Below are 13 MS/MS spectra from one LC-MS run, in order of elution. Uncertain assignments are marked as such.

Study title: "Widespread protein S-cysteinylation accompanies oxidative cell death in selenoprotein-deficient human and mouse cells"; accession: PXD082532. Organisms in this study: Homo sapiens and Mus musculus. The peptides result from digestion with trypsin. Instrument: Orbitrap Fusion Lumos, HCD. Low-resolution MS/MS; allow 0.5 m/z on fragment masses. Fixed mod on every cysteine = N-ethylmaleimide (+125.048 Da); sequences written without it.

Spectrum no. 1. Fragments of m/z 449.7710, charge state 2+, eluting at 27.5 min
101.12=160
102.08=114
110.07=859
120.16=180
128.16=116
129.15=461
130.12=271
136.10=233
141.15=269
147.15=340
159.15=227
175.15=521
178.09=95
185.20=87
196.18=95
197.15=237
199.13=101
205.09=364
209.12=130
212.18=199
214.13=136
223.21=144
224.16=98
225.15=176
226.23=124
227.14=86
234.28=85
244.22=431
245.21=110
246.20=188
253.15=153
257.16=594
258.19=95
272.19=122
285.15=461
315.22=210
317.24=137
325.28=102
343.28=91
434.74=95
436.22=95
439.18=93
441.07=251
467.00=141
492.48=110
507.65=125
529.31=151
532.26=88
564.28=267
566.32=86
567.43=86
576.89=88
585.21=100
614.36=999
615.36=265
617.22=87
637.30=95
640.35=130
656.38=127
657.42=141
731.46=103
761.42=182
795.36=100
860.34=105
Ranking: no peptide assigned

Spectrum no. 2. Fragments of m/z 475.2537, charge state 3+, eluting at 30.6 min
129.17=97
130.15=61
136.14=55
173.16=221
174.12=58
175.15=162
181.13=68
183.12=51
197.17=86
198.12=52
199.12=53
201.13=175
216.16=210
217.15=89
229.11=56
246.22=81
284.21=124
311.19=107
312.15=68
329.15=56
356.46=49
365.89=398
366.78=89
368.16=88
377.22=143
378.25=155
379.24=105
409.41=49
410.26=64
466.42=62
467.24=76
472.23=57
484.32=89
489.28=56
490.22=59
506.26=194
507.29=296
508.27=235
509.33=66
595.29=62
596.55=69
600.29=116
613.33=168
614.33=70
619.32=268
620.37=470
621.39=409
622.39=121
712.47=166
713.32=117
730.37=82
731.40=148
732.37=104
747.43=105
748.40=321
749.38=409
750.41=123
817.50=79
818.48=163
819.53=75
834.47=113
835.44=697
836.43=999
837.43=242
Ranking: no confident match

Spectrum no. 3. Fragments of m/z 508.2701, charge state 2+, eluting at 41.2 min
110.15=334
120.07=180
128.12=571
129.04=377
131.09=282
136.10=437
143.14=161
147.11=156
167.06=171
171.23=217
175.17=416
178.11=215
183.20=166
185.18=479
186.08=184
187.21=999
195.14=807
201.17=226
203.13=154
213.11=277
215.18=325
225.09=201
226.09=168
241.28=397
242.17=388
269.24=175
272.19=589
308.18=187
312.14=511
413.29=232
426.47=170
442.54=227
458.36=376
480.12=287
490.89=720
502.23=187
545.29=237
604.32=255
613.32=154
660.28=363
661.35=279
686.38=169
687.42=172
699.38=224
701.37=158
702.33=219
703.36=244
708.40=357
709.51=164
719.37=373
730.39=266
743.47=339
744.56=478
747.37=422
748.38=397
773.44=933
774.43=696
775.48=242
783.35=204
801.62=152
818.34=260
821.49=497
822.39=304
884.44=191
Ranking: unassigned

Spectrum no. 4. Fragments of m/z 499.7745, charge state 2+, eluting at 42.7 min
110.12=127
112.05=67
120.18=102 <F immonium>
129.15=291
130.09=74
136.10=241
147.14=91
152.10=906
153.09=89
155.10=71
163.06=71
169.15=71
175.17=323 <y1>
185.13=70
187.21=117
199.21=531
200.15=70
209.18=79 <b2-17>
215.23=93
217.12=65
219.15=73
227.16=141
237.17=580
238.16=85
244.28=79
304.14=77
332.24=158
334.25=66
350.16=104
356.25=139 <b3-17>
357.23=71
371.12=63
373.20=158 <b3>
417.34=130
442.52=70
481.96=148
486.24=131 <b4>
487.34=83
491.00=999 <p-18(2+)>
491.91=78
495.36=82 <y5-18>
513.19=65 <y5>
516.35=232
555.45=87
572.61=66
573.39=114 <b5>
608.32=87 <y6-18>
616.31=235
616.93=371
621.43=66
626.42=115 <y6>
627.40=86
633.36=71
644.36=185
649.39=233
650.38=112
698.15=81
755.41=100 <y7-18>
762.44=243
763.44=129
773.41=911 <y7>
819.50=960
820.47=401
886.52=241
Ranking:
  QPFLSPGPR (0.15)
  QPLFSPGPR (0.10)

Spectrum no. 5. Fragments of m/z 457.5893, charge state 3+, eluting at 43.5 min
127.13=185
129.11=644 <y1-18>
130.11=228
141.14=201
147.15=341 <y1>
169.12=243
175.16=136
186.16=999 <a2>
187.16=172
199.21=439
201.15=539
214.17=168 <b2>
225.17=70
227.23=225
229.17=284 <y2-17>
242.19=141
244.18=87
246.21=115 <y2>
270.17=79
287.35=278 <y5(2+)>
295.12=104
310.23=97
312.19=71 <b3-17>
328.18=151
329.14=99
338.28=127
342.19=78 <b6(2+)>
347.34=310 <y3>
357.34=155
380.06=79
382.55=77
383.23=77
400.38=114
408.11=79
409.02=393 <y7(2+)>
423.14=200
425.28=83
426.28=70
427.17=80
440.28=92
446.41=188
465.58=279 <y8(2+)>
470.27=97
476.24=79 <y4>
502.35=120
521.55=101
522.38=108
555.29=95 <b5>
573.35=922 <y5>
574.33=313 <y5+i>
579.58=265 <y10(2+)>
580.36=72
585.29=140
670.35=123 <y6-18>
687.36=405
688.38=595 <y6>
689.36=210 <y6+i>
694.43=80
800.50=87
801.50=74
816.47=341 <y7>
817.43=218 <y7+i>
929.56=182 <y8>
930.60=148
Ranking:
  NVDILKDPETVK (0.99)
Calculated mass: 1369.7453 Da; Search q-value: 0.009

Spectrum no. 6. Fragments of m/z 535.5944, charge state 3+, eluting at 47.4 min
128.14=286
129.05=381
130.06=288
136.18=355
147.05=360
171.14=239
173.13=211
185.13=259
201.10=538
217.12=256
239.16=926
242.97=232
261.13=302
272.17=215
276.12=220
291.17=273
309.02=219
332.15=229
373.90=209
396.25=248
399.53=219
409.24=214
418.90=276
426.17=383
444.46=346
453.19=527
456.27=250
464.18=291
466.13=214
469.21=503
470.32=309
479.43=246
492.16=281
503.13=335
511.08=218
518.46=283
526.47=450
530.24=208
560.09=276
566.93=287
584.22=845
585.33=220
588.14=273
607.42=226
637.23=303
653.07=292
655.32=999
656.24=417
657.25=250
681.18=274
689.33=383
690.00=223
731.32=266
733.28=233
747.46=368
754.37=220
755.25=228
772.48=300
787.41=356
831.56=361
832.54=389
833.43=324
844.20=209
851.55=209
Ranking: not identified

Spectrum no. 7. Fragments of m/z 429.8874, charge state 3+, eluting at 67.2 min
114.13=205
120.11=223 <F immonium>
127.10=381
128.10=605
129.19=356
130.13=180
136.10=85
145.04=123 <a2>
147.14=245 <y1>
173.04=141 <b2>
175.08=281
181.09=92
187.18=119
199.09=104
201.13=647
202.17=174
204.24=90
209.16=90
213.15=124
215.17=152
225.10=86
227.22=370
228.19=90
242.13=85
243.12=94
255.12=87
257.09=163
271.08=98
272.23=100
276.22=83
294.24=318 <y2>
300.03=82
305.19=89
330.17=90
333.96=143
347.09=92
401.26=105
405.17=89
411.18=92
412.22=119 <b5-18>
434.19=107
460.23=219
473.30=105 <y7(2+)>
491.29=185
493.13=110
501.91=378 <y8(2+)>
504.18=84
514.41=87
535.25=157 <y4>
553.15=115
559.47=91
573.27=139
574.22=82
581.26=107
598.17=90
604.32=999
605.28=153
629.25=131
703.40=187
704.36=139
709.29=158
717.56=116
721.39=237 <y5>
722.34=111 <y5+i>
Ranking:
  GDIGSHWLQFK (0.98)
Calculated mass: 1286.6408 Da; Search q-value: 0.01

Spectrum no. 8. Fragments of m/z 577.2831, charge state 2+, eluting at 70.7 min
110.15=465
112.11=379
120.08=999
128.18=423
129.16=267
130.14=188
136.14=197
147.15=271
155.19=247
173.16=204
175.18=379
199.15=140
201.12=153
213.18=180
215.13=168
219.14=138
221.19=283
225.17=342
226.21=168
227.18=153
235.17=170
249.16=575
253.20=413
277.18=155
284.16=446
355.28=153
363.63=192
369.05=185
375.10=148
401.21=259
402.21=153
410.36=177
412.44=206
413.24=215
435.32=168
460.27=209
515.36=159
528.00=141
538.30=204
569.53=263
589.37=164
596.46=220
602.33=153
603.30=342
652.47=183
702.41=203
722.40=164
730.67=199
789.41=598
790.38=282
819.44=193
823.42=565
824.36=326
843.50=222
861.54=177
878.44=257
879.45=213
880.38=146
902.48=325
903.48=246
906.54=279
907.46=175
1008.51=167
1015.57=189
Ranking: unidentified

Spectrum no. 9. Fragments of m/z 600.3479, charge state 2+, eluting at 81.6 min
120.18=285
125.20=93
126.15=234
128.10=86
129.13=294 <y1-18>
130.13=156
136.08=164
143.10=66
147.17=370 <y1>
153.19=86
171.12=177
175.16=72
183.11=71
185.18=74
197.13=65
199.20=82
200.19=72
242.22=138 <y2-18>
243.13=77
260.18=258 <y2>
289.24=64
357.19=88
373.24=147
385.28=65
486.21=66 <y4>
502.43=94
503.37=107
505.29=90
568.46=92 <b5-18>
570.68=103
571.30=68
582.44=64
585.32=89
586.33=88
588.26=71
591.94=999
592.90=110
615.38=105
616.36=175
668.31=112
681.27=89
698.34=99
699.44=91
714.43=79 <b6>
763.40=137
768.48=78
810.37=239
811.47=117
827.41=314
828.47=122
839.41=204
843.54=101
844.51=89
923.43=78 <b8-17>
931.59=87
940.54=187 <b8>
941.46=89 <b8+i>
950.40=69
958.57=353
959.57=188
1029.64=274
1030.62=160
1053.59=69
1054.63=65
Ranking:
  ELTLEKPELK (0.65)

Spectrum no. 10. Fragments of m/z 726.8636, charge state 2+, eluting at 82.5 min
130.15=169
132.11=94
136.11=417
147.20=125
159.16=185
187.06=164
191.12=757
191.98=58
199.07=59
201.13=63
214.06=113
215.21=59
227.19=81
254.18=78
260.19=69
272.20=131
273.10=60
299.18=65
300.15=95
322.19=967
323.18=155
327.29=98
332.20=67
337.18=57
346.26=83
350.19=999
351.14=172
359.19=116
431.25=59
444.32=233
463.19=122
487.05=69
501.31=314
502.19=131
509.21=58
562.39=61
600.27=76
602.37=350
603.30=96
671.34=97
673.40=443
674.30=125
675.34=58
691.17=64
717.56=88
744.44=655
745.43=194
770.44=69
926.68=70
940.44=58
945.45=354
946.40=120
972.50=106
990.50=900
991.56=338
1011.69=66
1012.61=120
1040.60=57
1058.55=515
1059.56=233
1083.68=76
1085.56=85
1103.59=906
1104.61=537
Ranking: no reliable match

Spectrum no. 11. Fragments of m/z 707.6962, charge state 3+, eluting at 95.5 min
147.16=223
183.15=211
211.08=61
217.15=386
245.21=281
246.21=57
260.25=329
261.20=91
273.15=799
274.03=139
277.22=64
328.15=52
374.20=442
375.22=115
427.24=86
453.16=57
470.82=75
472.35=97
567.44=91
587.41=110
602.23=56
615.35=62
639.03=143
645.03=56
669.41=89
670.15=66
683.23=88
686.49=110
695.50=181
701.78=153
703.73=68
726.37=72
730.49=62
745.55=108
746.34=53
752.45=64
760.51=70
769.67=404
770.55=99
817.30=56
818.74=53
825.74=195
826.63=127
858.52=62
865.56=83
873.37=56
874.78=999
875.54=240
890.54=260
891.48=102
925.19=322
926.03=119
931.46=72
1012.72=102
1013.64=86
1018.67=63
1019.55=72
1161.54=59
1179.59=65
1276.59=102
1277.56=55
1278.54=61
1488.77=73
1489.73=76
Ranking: not identified

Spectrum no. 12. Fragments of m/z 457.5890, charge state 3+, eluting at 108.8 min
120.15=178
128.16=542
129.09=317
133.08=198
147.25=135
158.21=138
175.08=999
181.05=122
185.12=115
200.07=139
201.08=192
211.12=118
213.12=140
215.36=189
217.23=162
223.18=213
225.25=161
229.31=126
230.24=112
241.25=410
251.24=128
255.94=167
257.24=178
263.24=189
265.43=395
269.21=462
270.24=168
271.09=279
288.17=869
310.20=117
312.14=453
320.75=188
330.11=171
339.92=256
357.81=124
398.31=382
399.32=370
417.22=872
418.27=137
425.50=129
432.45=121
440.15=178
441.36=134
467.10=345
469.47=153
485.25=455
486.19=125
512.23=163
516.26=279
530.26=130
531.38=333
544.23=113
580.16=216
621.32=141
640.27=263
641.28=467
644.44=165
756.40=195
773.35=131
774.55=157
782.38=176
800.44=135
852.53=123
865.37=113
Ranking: none found

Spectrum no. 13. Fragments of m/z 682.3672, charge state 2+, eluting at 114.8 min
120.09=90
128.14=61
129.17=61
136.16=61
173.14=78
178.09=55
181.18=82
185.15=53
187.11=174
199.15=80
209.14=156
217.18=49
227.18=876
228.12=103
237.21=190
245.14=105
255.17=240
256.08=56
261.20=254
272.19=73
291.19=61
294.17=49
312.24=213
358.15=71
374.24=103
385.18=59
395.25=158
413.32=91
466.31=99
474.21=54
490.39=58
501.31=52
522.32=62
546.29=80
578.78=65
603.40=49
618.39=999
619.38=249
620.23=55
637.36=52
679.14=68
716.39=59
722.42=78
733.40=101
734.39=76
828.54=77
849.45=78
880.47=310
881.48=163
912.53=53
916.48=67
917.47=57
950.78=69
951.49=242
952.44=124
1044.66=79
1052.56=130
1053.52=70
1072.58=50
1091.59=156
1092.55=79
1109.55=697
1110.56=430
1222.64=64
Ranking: no peptide assigned